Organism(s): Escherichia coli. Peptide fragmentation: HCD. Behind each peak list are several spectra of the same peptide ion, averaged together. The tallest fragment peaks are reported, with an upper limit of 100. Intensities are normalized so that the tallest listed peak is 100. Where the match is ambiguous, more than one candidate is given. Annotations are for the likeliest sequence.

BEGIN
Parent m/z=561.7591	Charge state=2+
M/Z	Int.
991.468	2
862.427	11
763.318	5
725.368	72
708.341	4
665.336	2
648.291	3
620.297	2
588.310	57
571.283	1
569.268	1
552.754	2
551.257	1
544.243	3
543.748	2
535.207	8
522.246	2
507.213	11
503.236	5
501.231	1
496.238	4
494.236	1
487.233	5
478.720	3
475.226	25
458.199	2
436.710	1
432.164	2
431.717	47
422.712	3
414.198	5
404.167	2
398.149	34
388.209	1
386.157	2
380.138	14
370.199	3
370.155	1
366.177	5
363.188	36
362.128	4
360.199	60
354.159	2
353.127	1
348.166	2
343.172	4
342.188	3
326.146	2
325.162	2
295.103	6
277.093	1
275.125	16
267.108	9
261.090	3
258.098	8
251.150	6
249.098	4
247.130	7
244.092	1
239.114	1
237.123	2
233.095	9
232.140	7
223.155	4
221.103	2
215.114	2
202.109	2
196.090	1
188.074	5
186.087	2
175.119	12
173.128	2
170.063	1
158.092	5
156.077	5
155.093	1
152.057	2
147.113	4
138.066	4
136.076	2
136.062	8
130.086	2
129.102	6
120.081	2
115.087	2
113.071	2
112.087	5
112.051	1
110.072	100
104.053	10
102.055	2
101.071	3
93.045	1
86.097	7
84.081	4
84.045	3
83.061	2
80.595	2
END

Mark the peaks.
y1 +R 175.12
y2 +G 232.14
y3 +Q 360.20
y4 +D 475.23
y5 +L 588.31
y6 +H 725.37
y6^2 363.19
y7 +H 862.43
y7^2 431.72
y8 +E 991.47
y8^2 496.24
b2 +ME 261.09
b3 +H 398.15
b4 +H 535.21
b5 +L 648.29
b6 +D 763.32
y1-NH3 158.09
y2-NH3 215.11
y3-H2O 342.19
y3-NH3 343.17
y4-NH3 458.20
y5-NH3 571.28
y6-NH3 708.34
y7-H2O^2 422.71
y8-H2O^2 487.23
b3-H2O 380.14
a2 233.10
a3 370.16
a4 507.21
a5 620.30
parent-H2O^2 552.75
internal-QG 186.09
internal-HL-CO 223.16
internal-EH-CO 239.11
internal-DQ 244.09
internal-HH-CO 247.13
internal-EH-H2O 249.10
internal-HL 251.15
internal-EH 267.11
internal-HH 275.13
internal-HLD 366.18
internal-EHH-H2O 386.16
internal-HHL 388.21
internal-EHH 404.17
internal-LDQG 414.20
internal-HLDQ 494.24
internal-HHLD 503.24
immonium E-H2O 84.05
immonium L/I 86.10
immonium Q 101.07
immonium E 102.06
immonium M 104.05
immonium H 110.07
immonium R-NH3 112.09

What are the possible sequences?
1. MEHHLDQGR (high)

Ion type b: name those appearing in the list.
b2, b3, b4, b5 and b6.

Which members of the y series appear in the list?
y1, y2, y3, y4, y5, y6, y7 and y8.